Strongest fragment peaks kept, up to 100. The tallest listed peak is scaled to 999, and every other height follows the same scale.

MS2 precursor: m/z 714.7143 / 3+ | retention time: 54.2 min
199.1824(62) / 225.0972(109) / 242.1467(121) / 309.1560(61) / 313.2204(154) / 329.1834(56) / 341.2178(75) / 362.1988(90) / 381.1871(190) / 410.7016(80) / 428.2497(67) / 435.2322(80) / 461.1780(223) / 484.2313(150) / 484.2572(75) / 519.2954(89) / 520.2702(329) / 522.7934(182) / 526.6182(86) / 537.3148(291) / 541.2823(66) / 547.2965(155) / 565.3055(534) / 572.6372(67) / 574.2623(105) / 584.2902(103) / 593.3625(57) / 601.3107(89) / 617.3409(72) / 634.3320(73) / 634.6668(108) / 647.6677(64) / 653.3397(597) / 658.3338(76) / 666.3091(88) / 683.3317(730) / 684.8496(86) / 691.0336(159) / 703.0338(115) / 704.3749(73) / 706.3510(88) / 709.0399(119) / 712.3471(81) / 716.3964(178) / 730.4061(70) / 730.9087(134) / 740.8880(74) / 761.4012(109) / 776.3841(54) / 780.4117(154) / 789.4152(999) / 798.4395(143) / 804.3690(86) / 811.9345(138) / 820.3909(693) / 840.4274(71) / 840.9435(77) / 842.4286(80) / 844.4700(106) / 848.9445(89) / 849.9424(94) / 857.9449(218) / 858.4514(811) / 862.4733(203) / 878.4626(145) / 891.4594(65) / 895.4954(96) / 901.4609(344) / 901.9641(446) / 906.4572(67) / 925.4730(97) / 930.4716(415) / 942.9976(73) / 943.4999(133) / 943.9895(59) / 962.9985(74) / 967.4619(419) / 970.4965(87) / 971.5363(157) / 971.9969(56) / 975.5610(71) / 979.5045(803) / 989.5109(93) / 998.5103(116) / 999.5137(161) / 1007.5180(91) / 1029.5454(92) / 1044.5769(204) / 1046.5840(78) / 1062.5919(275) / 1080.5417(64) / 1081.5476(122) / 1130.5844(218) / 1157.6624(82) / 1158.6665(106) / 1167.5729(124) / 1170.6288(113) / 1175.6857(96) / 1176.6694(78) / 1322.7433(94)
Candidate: AIGVSHPLSISIFHYGTSQK 99%
Precursor mass error: -2.7 ppm
Matched intensity: 65%
Backbone bonds with an ion: 16 of 19
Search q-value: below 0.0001
Taxon: Homo sapiens
Termini: one end was not made by the enzyme
Residues whose order the peaks leave open: L8-S9, G16-T17, S18-Q19
Marked peaks:
internal-SH	225.0972
b3	242.1467
a4	313.2204
b4	341.2178
y3	362.1988
internal-GVSH	381.1871
y7 2+	410.7016
b5	428.2497
internal-SHPL	435.2322
y8 2+	484.2313
y5	520.2702
b11-H2O 2+	522.7934
a6	537.3148
b6-H2O	547.2965
b6	565.3055
y10 2+	584.2902
y17 3+	634.3320
y17 3+ isotope	634.6668
y18 3+	653.3397
y6-NH3	666.3091
y6	683.3317
y19 3+	691.0336
prec-NH3 3+	709.0399
b14 2+	730.4061
y13 2+	740.8880
y14-H2O 2+	780.4117
y14 2+	789.4152
b15 2+	811.9345
y7	820.3909
b9-H2O	844.4700
y15-H2O 2+	848.9445
y15 2+	857.9449
b9	862.4733
y16 2+	901.4609
y16 2+ isotope	901.9641
b18-H2O 2+	925.4730
y8	967.4619
y18-H2O 2+	970.4965
b10	975.5610
y18 2+	979.5045
b19-H2O 2+	989.5109
b19 2+	998.5103
b11-H2O	1044.5769
b11	1062.5919
y9	1080.5417
b12-H2O	1157.6624
b12-H2O isotope	1158.6665
y10	1167.5729
b12	1175.6857
b13	1322.7433

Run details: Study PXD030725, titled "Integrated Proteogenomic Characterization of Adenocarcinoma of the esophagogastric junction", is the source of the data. Species: Homo sapiens. The sample: material: esophagogastric junction tissue. Protease for the digest: trypsin. Spectra were acquired on autoflex.